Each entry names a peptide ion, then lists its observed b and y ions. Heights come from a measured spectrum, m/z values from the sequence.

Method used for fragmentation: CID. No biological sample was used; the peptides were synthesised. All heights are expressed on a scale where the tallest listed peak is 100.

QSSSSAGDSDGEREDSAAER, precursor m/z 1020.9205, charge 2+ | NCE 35
304.162 (int. 1) = y2
375.199 (int. 1) = y3
390.162 (int. 1) = b4
446.236 (int. 4) = y4
477.194 (int. 1) = b5
533.268 (int. 68) = y5
548.231 (int. 1) = b6
560.255 (int. 61) = y10++
605.253 (int. 1) = b7
648.295 (int. 6) = y6
661.284 (int. 100) = y12++
697.277 (int. 1) = b14++
718.798 (int. 4) = y13++
720.279 (int. 8) = b8
747.309 (int. 4) = y14++
754.790 (int. 1) = b15++
777.337 (int. 6) = y7
782.827 (int. 3) = y15++
807.312 (int. 1) = b9
826.343 (int. 2) = y16++
869.859 (int. 5) = y17++
913.375 (int. 5) = y18++
922.338 (int. 14) = b10
933.438 (int. 14) = y8
933.865 (int. 14) = b19++
956.891 (int. 4) = y19++
979.360 (int. 1) = b11
1062.481 (int. 1) = y9
1108.402 (int. 1) = b12
1119.503 (int. 56) = y10
1234.529 (int. 1) = y11
1264.504 (int. 1) = b13
1321.562 (int. 29) = y12
1393.546 (int. 2) = b14
1493.610 (int. 1) = y14
1508.573 (int. 25) = b15
1651.679 (int. 1) = y16
1666.642 (int. 1) = b17
1737.679 (int. 1) = b18
1738.711 (int. 1) = y17
1866.722 (int. 5) = b19

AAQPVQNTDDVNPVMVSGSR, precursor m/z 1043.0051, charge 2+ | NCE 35
319.172 (int. 3) = y3
368.193 (int. 1) = b4
406.204 (int. 41) = y4
467.261 (int. 7) = b5
505.273 (int. 30) = y5
523.277 (int. 1) = y10++
580.790 (int. 1) = y11++
595.320 (int. 8) = b6
636.313 (int. 40) = y6
638.304 (int. 1) = y12++
709.363 (int. 5) = b7
735.382 (int. 4) = y7
745.849 (int. 1) = y14++
810.410 (int. 12) = b8
832.435 (int. 100) = y8
859.412 (int. 1) = y16++
925.437 (int. 6) = b9
946.477 (int. 85) = y9
971.968 (int. 22) = y18++
1007.487 (int. 2) = y19++
1045.546 (int. 5) = y10
1139.533 (int. 28) = b11
1160.573 (int. 20) = y11
1253.576 (int. 31) = b12
1275.600 (int. 23) = y12
1350.628 (int. 1) = b13
1376.647 (int. 22) = y13
1449.697 (int. 14) = b14
1490.690 (int. 38) = y14
1580.737 (int. 14) = b15
1618.749 (int. 17) = y15
1679.806 (int. 31) = b16
1717.817 (int. 2) = y16
1766.838 (int. 6) = b17
1814.870 (int. 18) = y17
1823.859 (int. 1) = b18
1910.891 (int. 2) = b19
1942.929 (int. 1) = y18

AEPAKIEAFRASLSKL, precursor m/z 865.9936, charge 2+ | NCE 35
260.197 (int. 1) = y2
298.140 (int. 1) = b3
347.229 (int. 2) = y3
369.177 (int. 1) = b4
460.313 (int. 1) = y4
461.279 (int. 1) = y8++
479.256 (int. 1) = b9++
497.272 (int. 1) = b5
547.345 (int. 2) = y5
557.306 (int. 1) = b10++
561.319 (int. 1) = y10++
592.825 (int. 7) = b11++
610.356 (int. 10) = b6
617.861 (int. 1) = y11++
618.382 (int. 3) = y6
636.341 (int. 5) = b12++
681.909 (int. 7) = y12++
692.883 (int. 2) = b13++
717.427 (int. 2) = y13++
736.399 (int. 4) = b14++
739.398 (int. 4) = b7
765.954 (int. 100) = y14++
774.483 (int. 5) = y7
800.446 (int. 29) = b15++
810.436 (int. 3) = b8
830.475 (int. 2) = y15++
921.552 (int. 7) = y8
957.504 (int. 2) = b9
992.589 (int. 13) = y9
1113.605 (int. 4) = b10
1121.631 (int. 25) = y10
1184.642 (int. 6) = b11
1234.715 (int. 23) = y11
1271.674 (int. 5) = b12
1362.810 (int. 4) = y12
1384.758 (int. 6) = b13
1433.848 (int. 1) = y13
1471.790 (int. 3) = b14
1530.900 (int. 2) = y14

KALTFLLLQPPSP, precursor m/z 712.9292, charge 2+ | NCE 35
203.103 (int. 3) = y2
300.155 (int. 7) = y3
313.223 (int. 2) = b3
394.257 (int. 2) = b7++
397.208 (int. 72) = y4
414.271 (int. 10) = b4
525.267 (int. 17) = y5
561.340 (int. 9) = b5
563.355 (int. 11) = b10++
611.882 (int. 18) = b11++
638.351 (int. 42) = y6
655.398 (int. 100) = b12++
674.424 (int. 36) = b6
751.435 (int. 12) = y7
787.508 (int. 11) = b7
864.519 (int. 9) = y8
900.592 (int. 32) = b8
1011.587 (int. 20) = y9
1028.650 (int. 77) = b9
1112.635 (int. 4) = y10
1125.703 (int. 6) = b10
1222.756 (int. 1) = b11
1225.719 (int. 1) = y11
1296.756 (int. 3) = y12
1309.788 (int. 12) = b12

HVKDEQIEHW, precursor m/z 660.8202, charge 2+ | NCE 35
205.097 (int. 4) = y1
237.135 (int. 27) = b2
305.153 (int. 1) = b5++
342.156 (int. 3) = y2
365.230 (int. 39) = b3
369.182 (int. 2) = b6++
421.196 (int. 3) = y6++
471.199 (int. 4) = y3
478.709 (int. 10) = y7++
480.257 (int. 3) = b4
490.246 (int. 3) = b8++
542.757 (int. 100) = y8++
558.775 (int. 17) = b9++
584.283 (int. 5) = y4
592.291 (int. 3) = y9++
609.299 (int. 6) = b5
712.341 (int. 1) = y5
737.358 (int. 2) = b6
841.384 (int. 2) = y6
850.442 (int. 1) = b7
956.411 (int. 42) = y7
979.484 (int. 1) = b8
1084.506 (int. 40) = y8
1116.543 (int. 6) = b9
1183.574 (int. 1) = y9

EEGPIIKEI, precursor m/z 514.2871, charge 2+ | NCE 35
259.092 (int. 5) = b2
261.145 (int. 5) = y2
308.207 (int. 1) = y5++
316.114 (int. 1) = b3
356.734 (int. 5) = y6++
384.219 (int. 1) = b7++
385.245 (int. 9) = y7++
389.239 (int. 100) = y3
413.167 (int. 2) = b4
448.740 (int. 9) = b8++
502.324 (int. 46) = y4
526.251 (int. 2) = b5
615.408 (int. 2) = y5
639.335 (int. 10) = b6
712.460 (int. 5) = y6
767.430 (int. 4) = b7
769.482 (int. 18) = y7
896.472 (int. 8) = b8
898.524 (int. 1) = y8

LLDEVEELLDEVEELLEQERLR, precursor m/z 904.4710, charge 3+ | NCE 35
287.177 (int. 1) = y4++
342.202 (int. 6) = b3
351.206 (int. 1) = y5++
415.728 (int. 2) = y6++
444.304 (int. 2) = y3
471.245 (int. 7) = b4
472.270 (int. 1) = y7++
528.812 (int. 4) = y8++
570.313 (int. 6) = b5
573.347 (int. 2) = y4
593.333 (int. 6) = y9++
699.356 (int. 6) = b6
701.405 (int. 3) = y5
707.388 (int. 6) = y11++
771.910 (int. 8) = y12++
828.399 (int. 11) = b7
829.423 (int. 65) = y13++
830.448 (int. 7) = y6
885.965 (int. 32) = y14++
941.483 (int. 8) = b8
942.507 (int. 28) = y15++
943.532 (int. 1) = y7
1007.029 (int. 36) = y16++
1054.567 (int. 10) = b9
1071.550 (int. 89) = y17++
1121.084 (int. 40) = y18++
1169.594 (int. 4) = b10
1185.605 (int. 18) = y19++
1185.659 (int. 18) = y9
1212.605 (int. 1) = b20++
1243.119 (int. 100) = y20++
1269.147 (int. 1) = b21++
1299.661 (int. 7) = y21++
1413.770 (int. 1) = y11